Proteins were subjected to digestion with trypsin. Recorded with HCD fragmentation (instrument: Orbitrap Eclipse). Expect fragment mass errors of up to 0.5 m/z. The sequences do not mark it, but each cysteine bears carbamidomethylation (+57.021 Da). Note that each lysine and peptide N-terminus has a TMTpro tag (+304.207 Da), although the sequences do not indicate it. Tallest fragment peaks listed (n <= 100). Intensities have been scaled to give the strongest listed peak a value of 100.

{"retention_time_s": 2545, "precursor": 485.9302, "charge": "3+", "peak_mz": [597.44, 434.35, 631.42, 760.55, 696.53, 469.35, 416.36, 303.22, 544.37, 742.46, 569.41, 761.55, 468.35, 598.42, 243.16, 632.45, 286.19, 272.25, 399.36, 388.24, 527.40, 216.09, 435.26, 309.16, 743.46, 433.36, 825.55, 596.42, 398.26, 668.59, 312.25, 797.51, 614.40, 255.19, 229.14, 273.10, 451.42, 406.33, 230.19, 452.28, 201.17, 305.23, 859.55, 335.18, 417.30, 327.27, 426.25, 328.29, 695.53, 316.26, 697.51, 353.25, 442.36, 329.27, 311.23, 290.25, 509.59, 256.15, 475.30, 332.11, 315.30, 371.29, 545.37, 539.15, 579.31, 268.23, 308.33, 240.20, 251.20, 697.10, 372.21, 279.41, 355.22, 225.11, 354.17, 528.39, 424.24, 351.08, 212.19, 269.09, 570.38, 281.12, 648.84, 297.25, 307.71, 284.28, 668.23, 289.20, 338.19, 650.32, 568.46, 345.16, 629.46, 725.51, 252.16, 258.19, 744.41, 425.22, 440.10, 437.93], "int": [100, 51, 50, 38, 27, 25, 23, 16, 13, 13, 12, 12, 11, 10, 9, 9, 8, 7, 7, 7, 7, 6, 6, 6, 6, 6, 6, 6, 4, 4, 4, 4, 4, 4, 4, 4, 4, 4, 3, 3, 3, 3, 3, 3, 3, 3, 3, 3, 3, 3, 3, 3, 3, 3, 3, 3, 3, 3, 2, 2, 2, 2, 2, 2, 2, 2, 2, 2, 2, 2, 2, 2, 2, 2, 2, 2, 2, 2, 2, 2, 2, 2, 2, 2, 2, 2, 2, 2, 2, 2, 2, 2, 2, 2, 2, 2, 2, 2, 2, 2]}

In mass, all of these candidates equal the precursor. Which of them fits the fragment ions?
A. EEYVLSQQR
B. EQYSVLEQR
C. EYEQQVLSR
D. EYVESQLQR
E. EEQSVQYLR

Answer D: EYVESQLQR. b and y ions matched to peaks: 6 for A, 5 for B, 3 for C, 12 for D and 4 for E.

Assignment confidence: 0.99
Assigned peaks: 286.19: y2-NH3, 303.22: y2, 406.33: a1, 416.36: y3, 417.30: y3 13C, 434.35: b1, 435.26: b1 13C, 544.37: y4, 545.37: y4 13C, 569.41: a2, 597.44: b2, 598.42: b2 13C, 631.42: y5, 632.45: y5 13C, 696.53: b3, 742.46: y6-H2O, 760.55: y6, 761.55: y6 13C, 825.55: b4, 859.55: y7